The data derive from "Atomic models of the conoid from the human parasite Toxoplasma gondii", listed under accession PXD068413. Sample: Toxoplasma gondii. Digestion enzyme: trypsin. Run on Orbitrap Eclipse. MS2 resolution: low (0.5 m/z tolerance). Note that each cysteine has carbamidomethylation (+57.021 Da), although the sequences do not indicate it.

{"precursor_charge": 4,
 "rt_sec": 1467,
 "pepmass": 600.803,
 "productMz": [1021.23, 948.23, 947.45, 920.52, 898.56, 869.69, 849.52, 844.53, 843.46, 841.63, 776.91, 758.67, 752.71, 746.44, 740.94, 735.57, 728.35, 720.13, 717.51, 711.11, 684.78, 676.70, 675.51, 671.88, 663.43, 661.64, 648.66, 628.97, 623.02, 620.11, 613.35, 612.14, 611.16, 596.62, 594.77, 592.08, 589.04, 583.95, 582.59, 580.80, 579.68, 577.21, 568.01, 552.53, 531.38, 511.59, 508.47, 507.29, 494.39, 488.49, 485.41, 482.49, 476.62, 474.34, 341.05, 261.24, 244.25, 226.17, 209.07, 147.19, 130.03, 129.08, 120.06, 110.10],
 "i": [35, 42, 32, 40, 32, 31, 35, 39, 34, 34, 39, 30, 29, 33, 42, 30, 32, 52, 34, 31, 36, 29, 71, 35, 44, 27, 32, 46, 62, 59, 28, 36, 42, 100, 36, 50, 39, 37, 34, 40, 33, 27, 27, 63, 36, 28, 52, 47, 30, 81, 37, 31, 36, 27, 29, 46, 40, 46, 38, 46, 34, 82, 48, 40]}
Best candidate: ESVRENQHGSDKLAGEGVFVNK - near certain
PTMs: none; Chemical formula: C101H162N32O36; Explained intensity: 26%; Bond coverage: 8 of 21; Organism: Toxoplasma gondii; Precursor neutral mass: 2399.183 Da; Order taken from the database: E1-H8, G9-L13, G15-E16, G17-V18
Peak labels:
imm(H) 110.10
imm(F) 120.06
y1 147.19
y2 261.24
y14^3 474.34
y4 507.29
parent-18^4 596.62
y6 663.43
y14^2 711.11
b13^2 740.94
b7 or y16^2 843.46
y8 849.52
b16^2 869.69
y9 920.52
b18^2 947.45
b19^2 1021.23